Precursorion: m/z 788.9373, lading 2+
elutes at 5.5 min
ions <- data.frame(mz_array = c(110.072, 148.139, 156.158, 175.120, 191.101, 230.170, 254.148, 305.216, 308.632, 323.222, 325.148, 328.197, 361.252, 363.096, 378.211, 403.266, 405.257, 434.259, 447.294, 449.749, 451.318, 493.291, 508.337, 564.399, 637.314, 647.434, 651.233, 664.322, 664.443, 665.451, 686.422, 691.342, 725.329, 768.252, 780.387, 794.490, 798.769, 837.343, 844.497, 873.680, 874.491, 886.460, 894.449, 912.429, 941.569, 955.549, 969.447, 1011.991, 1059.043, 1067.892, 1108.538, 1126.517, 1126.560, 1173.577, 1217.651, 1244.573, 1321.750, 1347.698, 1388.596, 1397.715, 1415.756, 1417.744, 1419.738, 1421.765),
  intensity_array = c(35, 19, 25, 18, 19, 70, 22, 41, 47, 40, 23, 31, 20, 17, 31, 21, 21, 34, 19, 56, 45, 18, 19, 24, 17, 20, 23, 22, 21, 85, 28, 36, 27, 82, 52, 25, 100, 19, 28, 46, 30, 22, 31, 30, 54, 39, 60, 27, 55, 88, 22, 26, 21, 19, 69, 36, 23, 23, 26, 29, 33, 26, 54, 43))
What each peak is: 305.216 tag ion, 434.259 b1, 451.318 y1, 493.291 a2, 564.399 y2, 647.434 y3-18, 665.451 y3, 794.490 y4, 912.429 b5, 941.569 y5, 1108.538 b7-18, 1126.560 b7
Candidate sequences: {"[TMTpro]-ESDFETIK[TMTpro]": "high"}
PTMs: a TMTpro tag on the N-terminus and a TMTpro tag on K8 | Elemental formula: C58[13C]14H115N11[15N]4O23 | Theoretical neutral mass: 1575.8641 Da | Bonds covered: 6 of 7 | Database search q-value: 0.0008 | Residues the ladder does not order: S2-D3

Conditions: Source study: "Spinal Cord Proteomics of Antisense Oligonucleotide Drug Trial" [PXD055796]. The specimen is from Homo sapiens. Recorded for this sample: run type: fraction series; material: spinal cord tissue; extract: high-pH reversed-phase peptide fraction; fraction: 55. The proteins underwent trypsin digestion. Acquired on Orbitrap Astral with HCD.